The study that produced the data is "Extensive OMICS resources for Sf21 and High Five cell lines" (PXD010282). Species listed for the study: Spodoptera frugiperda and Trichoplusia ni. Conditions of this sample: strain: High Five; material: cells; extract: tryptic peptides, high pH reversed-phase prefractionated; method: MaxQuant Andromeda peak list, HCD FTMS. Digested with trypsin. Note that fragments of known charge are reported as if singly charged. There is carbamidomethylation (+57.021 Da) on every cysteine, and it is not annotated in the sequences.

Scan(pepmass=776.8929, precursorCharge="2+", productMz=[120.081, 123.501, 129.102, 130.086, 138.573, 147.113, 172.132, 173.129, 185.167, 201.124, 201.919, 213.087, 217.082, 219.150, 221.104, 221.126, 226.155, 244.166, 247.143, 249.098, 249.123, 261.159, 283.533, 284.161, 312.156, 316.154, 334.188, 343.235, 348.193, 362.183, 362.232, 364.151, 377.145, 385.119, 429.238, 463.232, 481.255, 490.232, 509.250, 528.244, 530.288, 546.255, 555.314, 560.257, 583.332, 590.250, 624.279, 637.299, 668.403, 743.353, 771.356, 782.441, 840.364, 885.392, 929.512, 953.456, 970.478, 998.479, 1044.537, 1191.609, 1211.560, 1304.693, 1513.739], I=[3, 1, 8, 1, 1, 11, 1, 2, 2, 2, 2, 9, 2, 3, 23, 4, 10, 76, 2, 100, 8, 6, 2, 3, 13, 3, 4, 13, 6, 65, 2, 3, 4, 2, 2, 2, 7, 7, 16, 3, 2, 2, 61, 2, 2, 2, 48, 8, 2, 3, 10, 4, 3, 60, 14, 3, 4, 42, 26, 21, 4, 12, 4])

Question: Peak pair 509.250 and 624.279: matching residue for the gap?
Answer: The step is 115.029; aspartate (D) has residue mass 115.027 and matches it.

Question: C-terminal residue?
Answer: K, that is, lysine.

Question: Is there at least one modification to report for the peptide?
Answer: Yes, specifically cyclisation to pyroglutamate on the N-terminus.

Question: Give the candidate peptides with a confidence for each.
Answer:
* [Gln->pyro-Glu]-QHLFDFNIPDVPK 0.99

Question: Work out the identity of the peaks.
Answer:
120.081: immonium F
129.102: y1-H2O
130.086: y1-NH3
147.113: y1
213.087: internal PD
221.104: a2
226.155: y2-H2O
244.166: y2
249.098: b2
261.159: internal LF
312.156: internal PDV
334.188: a3
343.235: y3
362.183: b3
377.145: internal DFN
481.255: a4
490.232: internal DFNI
509.250: b4
555.314: y5
624.279: b5
668.403: y6
782.441: y7
885.392: b7
929.512: y8
970.478: a8
998.479: b8
1044.537: y9
1191.609: y10
1304.693: y11

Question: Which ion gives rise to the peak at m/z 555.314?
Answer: That peak, m/z 555.314, is y5: the last 5 residues (PDVPK), charge 1+.

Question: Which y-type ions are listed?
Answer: y1, y2, y3, y5, y6, y7, y8, y9, y10 and y11.

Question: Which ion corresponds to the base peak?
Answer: It is b2 at m/z 249.098: the first 2 residues (QH), charge 1+.